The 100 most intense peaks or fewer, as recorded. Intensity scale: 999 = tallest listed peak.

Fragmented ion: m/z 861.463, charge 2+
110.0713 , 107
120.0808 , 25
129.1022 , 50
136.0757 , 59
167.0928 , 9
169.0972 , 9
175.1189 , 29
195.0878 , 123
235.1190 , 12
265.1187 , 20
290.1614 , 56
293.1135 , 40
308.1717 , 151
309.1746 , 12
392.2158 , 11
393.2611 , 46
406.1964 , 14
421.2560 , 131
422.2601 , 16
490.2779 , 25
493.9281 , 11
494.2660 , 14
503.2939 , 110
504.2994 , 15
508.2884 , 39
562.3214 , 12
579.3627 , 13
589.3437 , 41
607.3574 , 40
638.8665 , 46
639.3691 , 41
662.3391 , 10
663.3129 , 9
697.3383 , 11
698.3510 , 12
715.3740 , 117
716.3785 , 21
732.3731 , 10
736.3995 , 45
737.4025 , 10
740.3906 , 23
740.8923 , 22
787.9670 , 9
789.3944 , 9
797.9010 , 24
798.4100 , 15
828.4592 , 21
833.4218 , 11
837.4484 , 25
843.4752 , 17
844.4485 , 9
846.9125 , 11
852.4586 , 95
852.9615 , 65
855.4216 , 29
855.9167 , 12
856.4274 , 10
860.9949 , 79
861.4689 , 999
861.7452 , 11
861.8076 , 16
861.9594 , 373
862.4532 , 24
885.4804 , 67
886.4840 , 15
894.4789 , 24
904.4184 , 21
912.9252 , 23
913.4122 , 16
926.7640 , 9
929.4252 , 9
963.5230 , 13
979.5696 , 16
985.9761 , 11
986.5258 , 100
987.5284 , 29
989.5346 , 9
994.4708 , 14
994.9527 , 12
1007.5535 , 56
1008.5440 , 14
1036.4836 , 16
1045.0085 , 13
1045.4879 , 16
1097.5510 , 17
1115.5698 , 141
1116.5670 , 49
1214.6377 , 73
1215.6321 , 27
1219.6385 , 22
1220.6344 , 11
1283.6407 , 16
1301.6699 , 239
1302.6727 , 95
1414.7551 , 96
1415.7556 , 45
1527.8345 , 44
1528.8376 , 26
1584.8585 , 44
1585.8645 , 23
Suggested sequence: HGLISVETGLPDSGIAR, 99%
PTMs: none
Molecular formula: C74H124N22O25
Matched intensity: 73%
Bond coverage: 12 of 16
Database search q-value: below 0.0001
From protein: non-specific protein-tyrosine kinase (Amuc_2078, B2UPB6)
Protein's organism: Akkermansia muciniphila
Precursor neutral mass: 1720.911 Da
Residues whose order the peaks leave open: P11-D12, S13-A16
Fragment assignments: 110.0713 -> Imm-H, 167.0928 -> a2, 175.1189 -> y1, 195.0878 -> b2, 290.1614 -> b3-H2O, 308.1717 -> b3, 309.1746 -> b3 13C, 393.2611 -> a4, 421.2560 -> b4, 422.2601 -> b4 13C, 490.2779 -> b5-H2O, 503.2939 -> y5, 504.2994 -> y5 13C, 508.2884 -> b5, 579.3627 -> a6, 589.3437 -> b6-H2O, 607.3574 -> b6, 698.3510 -> y7-NH3, 715.3740 -> y7, 716.3785 -> y7 13C, 736.3995 -> b7, 737.4025 -> b7 13C, 828.4592 -> y8, 837.4484 -> b8, 852.4586 -> precursor-H2O^2, 852.9615 -> precursor-H2O^2 13C, 861.4689 -> precursor^2, 885.4804 -> y9, 886.4840 -> y9 13C, 986.5258 -> y10, 987.5284 -> y10 13C, 989.5346 -> b10-H2O, 1007.5535 -> b10, 1097.5510 -> y11-H2O, 1115.5698 -> y11, 1116.5670 -> y11 13C, 1214.6377 -> y12, 1215.6321 -> y12 13C, 1219.6385 -> b12, 1220.6344 -> b12 13C, 1301.6699 -> y13, 1302.6727 -> y13 13C, 1414.7551 -> y14, 1415.7556 -> y14 13C, 1527.8345 -> y15, 1528.8376 -> y15 13C, 1584.8585 -> y16, 1585.8645 -> y16 13C

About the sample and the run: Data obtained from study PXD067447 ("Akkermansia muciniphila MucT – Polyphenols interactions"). Species: Akkermansia muciniphila ATCC BAA-835. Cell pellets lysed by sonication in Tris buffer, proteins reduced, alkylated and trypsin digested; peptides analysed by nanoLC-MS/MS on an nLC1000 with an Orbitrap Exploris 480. Experimental condition: strain: MucT (ATCC BAA-835); material: cells; medium: basal medium; treatment: vehicle control; time: 12 h. Digest: trypsin. Instrument used: Orbitrap Exploris 480. Fragmentation used: HCD.